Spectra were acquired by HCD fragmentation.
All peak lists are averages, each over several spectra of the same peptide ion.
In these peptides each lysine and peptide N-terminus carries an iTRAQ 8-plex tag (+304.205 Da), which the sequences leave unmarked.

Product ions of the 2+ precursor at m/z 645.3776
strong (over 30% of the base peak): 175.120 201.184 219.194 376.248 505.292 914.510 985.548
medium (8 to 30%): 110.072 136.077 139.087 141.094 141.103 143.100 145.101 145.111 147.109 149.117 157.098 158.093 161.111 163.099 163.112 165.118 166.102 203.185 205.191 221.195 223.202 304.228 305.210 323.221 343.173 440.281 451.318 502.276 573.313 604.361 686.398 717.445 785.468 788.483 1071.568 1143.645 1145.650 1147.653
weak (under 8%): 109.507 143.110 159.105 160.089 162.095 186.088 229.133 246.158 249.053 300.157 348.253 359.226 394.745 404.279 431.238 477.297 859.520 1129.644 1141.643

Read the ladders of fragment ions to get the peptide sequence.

For precursor m/z 645.3776 and charge 2+: neutral mass 1288.741 Da.

y ladder (C-terminus first), start = water + proton (19.018):
y1 175.120: +156.102 = R
y2 246.158: +71.038 = A
y4 431.238: +185.080 = a gap that fits A + N, or G + Q (order open)
y5 502.276: +71.038 = A
y6 573.313: +71.037 = A
y7 686.398: +113.085 = L/I
y8 785.468: +99.070 = V
y9 914.510: +129.042 = E
Subtracting the last y ion from MH+: 375.24 = A with the terminal +304.21

With a proton (1.007) as the starting point, the b ladder from the N-terminus reads:
b1 376.248: +375.241 = A with the terminal +304.21
b2 505.292: +129.044 = E
b3 604.361: +99.069 = V
b4 717.445: +113.084 = L/I
b5 788.483: +71.038 = A
b6 859.520: +71.037 = A

Sequence with mass gaps: AEVLAA[185.080 Da]AR. Any L could be I.

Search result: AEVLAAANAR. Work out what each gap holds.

185.080: AN, 185.080 by calculation
Total: 1288.741 Da calculated, 1288.741 Da from the precursor.

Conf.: very strong
Labelled peaks: 175.12 y(1), 246.16 y(2), 431.24 y(4), 502.28 y(5), 573.31 y(6), 686.40 y(7), 785.47 y(8), 914.51 y(9), 376.25 b(1), 505.29 b(2), 604.36 b(3), 717.45 b(4), 788.48 b(5), 859.52 b(6), 158.09 y(1)-NH3, 229.13 y(2)-NH3, 343.17 y(3)-NH3, 348.25 a(1), 477.30 a(2), 305.21 cleaved tag